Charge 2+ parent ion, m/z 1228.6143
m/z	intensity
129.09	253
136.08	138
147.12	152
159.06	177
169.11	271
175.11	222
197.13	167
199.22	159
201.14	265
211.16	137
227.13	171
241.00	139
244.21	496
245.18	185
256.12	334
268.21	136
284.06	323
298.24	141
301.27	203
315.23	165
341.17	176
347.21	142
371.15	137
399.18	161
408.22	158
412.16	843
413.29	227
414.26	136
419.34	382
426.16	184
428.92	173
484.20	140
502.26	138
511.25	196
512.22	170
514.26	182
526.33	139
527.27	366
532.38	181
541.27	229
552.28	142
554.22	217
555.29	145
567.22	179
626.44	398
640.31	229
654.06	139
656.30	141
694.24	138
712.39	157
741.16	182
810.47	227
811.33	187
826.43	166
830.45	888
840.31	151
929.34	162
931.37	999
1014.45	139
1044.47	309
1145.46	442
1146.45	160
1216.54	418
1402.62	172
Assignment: EAIDPWQVDWATITPSNLPFR
Est. probability: 99%
PTMs: none
Error: -1.3 ppm
Backbone bonds with an ion: 14 of 20
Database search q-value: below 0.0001
Stretches of unproven order: E1-A2, I3-D4, V8-D9, P15-N17, P19-F20
Ions assigned: 159.06 = imm(W), 175.11 = y1, 201.14 = b2, 419.34 = y3, 428.92 = b4, 514.26 = y4-H2O, 526.33 = b5, 532.38 = y4, 694.24 = b6-H2O, 712.39 = b6, 830.45 = y7, 840.31 = b7, 931.37 = y8, 1014.45 = y17++, 1044.47 = y9, 1145.46 = y10, 1146.45 = y10 M+1, 1216.54 = y11, 1402.62 = y12

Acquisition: Species sampled: Salmonella phage SPN3US. Conditions of this sample: material: cells; medium: M9CA medium with glucose. Digestion enzyme: trypsin. Mass spectrometer used: Orbitrap Fusion Lumos. Low-resolution MS/MS; allow 0.5 m/z on fragment masses.